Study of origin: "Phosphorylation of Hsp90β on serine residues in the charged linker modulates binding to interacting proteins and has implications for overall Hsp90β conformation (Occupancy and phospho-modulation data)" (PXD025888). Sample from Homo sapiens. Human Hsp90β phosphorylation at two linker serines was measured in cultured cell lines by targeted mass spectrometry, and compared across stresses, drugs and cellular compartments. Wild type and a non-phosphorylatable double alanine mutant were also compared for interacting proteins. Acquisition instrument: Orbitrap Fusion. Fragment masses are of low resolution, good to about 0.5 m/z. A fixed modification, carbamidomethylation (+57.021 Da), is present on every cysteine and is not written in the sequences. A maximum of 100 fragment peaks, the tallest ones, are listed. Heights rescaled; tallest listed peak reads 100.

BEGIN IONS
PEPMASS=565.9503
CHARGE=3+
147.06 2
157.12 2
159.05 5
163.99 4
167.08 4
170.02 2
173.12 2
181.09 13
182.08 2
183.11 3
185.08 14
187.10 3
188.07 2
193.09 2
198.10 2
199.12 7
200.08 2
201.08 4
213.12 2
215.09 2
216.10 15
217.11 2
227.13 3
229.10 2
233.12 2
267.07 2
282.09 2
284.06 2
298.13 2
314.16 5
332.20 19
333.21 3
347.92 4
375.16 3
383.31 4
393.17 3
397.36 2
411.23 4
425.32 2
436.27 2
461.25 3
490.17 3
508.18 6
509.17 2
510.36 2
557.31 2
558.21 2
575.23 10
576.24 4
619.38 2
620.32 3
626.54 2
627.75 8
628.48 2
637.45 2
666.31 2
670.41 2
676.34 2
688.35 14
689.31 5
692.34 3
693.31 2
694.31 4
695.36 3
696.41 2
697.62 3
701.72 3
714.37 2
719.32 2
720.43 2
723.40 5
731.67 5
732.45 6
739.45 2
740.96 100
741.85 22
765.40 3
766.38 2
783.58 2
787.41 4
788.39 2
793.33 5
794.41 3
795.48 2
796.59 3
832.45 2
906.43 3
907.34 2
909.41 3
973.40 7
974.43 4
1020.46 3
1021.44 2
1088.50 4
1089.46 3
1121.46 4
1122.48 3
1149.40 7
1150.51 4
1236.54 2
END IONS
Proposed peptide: SQPER(+10)DWVLNEFR(+10) (near certain)
Modified residues: a heavy SILAC label on R5 and a heavy SILAC label on R13 | Calculated mass: 1694.8280 Da | Mass error: +0.7 ppm | Bonds covered: 10 of 12 | Protein's organism: Homo sapiens | Measured neutral mass: 1694.829 Da | Order not shown by the fragments: S1-Q2, E4-R5
Matched peaks: immonium W at 159.05 | y_1 at 185.08 | b_2-H2O at 198.10 | b_2 at 216.10 | y_2-H2O at 314.16 | y_2 at 332.20 | y_3 at 461.25 | y_4-NH3 at 558.21 | y_4 at 575.23 | y_4 isotope at 576.24 | y_5 at 688.35 | y_5 isotope at 689.31 | y_10++ at 692.34 | b_6 at 723.40 | y_11++ at 740.96 | y_6 at 787.41 | y_6 isotope at 788.39 | b_7 at 909.41 | y_7 at 973.40 | y_7 isotope at 974.43 | y_8 at 1088.50 | y_8 isotope at 1089.46 | b_9 at 1121.46 | b_9 isotope at 1122.48